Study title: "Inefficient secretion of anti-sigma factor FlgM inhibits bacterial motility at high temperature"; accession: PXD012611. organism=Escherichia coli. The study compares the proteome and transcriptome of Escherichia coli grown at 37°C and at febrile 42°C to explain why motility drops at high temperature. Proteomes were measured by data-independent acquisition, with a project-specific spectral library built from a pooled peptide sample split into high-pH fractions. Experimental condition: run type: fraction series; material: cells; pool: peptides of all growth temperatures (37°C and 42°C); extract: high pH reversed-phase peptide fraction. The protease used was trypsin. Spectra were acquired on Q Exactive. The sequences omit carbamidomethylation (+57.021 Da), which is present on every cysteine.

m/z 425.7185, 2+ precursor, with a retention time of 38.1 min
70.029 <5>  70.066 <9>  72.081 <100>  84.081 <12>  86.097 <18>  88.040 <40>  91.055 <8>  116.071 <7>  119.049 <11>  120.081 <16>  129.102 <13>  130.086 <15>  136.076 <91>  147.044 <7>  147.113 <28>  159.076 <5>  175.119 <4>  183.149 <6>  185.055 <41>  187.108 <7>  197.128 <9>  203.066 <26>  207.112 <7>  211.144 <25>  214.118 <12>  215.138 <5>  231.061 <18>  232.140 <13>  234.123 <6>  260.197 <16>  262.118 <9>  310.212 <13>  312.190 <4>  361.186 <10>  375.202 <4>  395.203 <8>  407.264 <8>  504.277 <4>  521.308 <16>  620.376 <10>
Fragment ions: 72.08 [imm(V)] | 84.08 [imm(K-NH3)] | 86.10 [imm(L/I)] | 88.04 [a1] | 120.08 [imm(F)] | 129.10 [y1-H2O] | 130.09 [y1-NH3] | 147.11 [y1] | 203.07 [a2] | 214.12 [internal VN] | 231.06 [b2] | 234.12 [internal NF-CO] | 260.20 [y2] | 262.12 [internal NF] | 361.19 [internal VNF] | 375.20 [internal NFL] | 407.26 [y3] | 504.28 [y4-NH3] | 521.31 [y4] | 620.38 [y5]
Match: DDVNFLK - 99%
Molecular formula: C38H59N9O13 | Precursor error: -0.9 ppm | Bond coverage: 5 of 6 | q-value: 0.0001 | Protein match: Fumarate reductase flavoprotein subunit (frdA, P00363) | Protein's organism: Escherichia coli | Neutral mass: 849.422 Da | Stretches of unproven order: none